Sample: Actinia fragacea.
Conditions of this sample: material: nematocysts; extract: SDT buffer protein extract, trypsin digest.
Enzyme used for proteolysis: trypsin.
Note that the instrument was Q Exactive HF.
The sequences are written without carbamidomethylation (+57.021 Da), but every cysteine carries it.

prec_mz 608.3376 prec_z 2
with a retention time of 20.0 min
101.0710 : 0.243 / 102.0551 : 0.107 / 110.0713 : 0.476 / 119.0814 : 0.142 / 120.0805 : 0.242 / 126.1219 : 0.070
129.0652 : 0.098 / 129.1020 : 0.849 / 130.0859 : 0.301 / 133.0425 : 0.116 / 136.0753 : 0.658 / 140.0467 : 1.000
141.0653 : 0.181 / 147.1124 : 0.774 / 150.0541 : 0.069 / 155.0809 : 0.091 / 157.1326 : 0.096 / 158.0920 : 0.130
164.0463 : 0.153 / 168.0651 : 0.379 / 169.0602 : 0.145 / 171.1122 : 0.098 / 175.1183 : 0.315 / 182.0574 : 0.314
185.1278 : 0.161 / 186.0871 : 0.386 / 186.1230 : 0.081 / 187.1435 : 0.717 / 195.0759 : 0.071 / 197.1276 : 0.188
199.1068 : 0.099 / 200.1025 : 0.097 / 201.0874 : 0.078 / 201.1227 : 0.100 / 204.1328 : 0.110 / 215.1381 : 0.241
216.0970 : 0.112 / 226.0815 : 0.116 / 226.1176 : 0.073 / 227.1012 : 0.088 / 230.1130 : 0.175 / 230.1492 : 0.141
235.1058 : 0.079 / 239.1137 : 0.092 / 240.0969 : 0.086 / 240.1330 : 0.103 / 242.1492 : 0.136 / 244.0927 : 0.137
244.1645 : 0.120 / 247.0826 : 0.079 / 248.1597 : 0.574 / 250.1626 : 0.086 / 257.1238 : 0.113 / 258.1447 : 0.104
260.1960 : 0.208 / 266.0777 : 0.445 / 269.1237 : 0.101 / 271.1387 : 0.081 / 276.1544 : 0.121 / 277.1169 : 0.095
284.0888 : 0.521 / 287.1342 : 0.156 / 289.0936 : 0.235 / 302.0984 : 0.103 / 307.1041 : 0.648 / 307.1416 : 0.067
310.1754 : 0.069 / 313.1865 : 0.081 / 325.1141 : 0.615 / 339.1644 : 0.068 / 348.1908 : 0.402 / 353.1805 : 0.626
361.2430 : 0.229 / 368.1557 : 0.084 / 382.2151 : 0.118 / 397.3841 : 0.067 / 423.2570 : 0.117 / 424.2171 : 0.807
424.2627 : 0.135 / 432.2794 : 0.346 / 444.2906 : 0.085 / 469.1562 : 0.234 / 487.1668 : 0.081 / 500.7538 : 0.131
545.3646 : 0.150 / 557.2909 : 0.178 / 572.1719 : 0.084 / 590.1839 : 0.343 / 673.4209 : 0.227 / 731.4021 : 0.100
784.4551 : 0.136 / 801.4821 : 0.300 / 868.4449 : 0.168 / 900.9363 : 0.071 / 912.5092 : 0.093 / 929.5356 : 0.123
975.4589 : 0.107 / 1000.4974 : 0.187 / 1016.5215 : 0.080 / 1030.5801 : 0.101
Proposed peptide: ANTQQQIAITK
Probability correct: 0.99
Mods: none; Formula: C51H90N16O18; Matched intensity: 26%; Backbone bonds with an ion: 9 of 10; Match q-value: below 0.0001; Stretches of unproven order: A1-N2
Fragment assignments: 101.0710 [Q immonium], 129.1020 [y1-H2O+], 130.0859 [y1-NH3+], 147.1124 [y1+], 158.0920 [a2+], 169.0602 [b2-NH3+], 186.0871 [b2+], 230.1492 [y2-H2O+], 248.1597 [y2+], 269.1237 [b3-H2O+], 287.1342 [b3+], 313.1865 [int. QIA], 361.2430 [y3+], 432.2794 [y4+], 545.3646 [y5+], 673.4209 [y6+], 784.4551 [y7-NH3+], 801.4821 [y7+], 912.5092 [y8-NH3+], 929.5356 [y8+], 1030.5801 [y9+]